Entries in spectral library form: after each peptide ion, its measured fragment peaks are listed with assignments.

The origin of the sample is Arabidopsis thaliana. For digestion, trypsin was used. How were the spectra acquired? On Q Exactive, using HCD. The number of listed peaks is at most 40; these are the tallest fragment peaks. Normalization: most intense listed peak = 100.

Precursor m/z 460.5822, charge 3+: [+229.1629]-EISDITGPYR
110.071; 16
120.080; 13
136.076; 10 (immonium Y)
155.081; 7 (int(GP))
158.092; 5 (y(1)-NH3)
159.076; 4 (int(TG))
159.092; 4
175.118; 25 (y(1))
176.159; 4
193.633; 7
218.120; 12 (y(3)++)
222.653; 6
226.714; 32
230.169; 32 (cleaved tag)
233.128; 5
248.180; 16
273.210; 4
279.130; 4
331.219; 8 (a(1))
338.182; 6 (y(2))
343.253; 5
344.211; 5
359.210; 25 (b(1))
365.238; 4
376.274; 23
418.208; 8 (y(3)-NH3)
435.232; 13 (y(3))
472.294; 15 (b(2))
473.319; 5
475.231; 7 (y(4)-NH3)
475.344; 5
492.254; 35 (y(4))
541.317; 8 (b(3)-H2O)
559.333; 8
593.301; 35 (y(5))
602.370; 6
656.345; 4 (b(4)-H2O)
674.353; 100 (b(4))
706.387; 5 (y(6))
787.431; 4 (b(5))
Estimated confidence: 0.99

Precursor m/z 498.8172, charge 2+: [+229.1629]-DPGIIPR
110.073; 10
112.089; 5 (immonium R-NH3)
115.089; 5
136.078; 4
140.085; 4
155.085; 4 (int(PG))
158.096; 3 (y(1)-NH3)
173.152; 2
175.122; 16 (y(1))
175.159; 3
188.164; 2
212.144; 5
226.728; 13
230.176; 20 (cleaved tag)
248.185; 12
255.150; 27 (y(2)-NH3)
268.172; 12 (int(PGI))
272.178; 17 (y(2))
273.217; 14
315.266; 3
343.261; 2
345.204; 47 (b(1))
353.263; 4
368.239; 3 (y(3)-NH3)
376.283; 6
381.258; 5 (int(PGII))
442.262; 2 (b(2))
471.321; 4
531.276; 2
555.381; 3 (y(5))
584.373; 16 (a(4))
612.368; 39 (b(4))
635.406; 3 (y(6)-NH3)
652.428; 100 (y(6))
697.468; 3 (a(5))
725.453; 15 (b(5))
726.465; 5 (b(5) isotope)
838.492; 2
839.499; 5
840.513; 6
Estimated confidence: 0.99

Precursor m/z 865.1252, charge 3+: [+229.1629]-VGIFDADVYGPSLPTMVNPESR
120.083; 5 (immonium F)
136.078; 39 (immonium Y)
155.085; 6 (int(GP))
157.100; 7 (int(PS-CO))
167.084; 21 (int(PS-H2O))
175.122; 5 (y(1))
185.095; 7 (int(PS))
199.112; 7 (int(PT))
224.107; 24 (int(GPS-H2O))
226.707; 11
226.739; 6
230.174; 8 (cleaved tag)
242.118; 7 (int(GPS))
262.155; 13 (y(2))
263.107; 5 (int(FD))
280.170; 5
329.245; 8 (b(1))
387.174; 6
488.256; 13 (y(4))
499.353; 20 (b(3))
585.275; 6 (y(5)-NH3)
602.299; 14 (y(5))
646.427; 10 (b(4))
701.373; 11 (y(6))
761.451; 28 (b(5))
832.420; 11 (y(7))
933.453; 9
947.521; 95 (b(7))
1012.510; 5 (y(9)-H2O)
1013.503; 6 (y(9)-H2O isotope)
1018.603; 5 (a(8))
1030.518; 100 (y(9))
1046.591; 38 (b(8))
1048.610; 5
1181.673; 5 (a(9))
1209.658; 17 (b(9))
1266.680; 12 (b(10))
1327.690; 12 (y(12))
1384.730; 6
1385.694; 6
Estimated confidence: 0.99

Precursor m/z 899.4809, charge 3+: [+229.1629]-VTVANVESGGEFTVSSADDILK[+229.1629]
120.080; 50 (immonium F)
187.071; 19 (int(GE))
202.082; 10 (int(SGG))
226.728; 20
230.169; 38 (cleaved tag)
231.111; 18 (int(FT-H2O))
244.091; 15 (int(GGE))
249.123; 14 (int(FT))
329.236; 14 (b(1))
331.123; 20 (int(ESGG))
376.274; 89 (y(1))
407.252; 29
430.284; 14 (b(2))
460.163; 8
471.771; 14
489.357; 77 (y(2))
506.280; 7
529.353; 34 (b(3))
534.796; 14
572.310; 12
600.389; 41 (b(4))
602.443; 35 (y(3))
714.431; 100 (b(5))
717.469; 34 (y(4))
785.513; 8 (a(6))
813.500; 75 (b(6))
832.495; 42 (y(5))
903.533; 33 (y(6))
942.543; 86 (b(7))
990.564; 31 (y(7))
1029.575; 27 (b(8))
1059.592; 8 (y(8)-H2O)
1077.595; 72 (y(8))
1086.594; 15 (b(9))
1143.613; 22 (b(10))
1176.665; 16 (y(9))
1177.653; 9 (y(9) isotope)
1272.656; 35 (b(11))
1277.714; 12 (y(10))
1278.696; 8 (y(10) isotope)
Estimated confidence: 0.99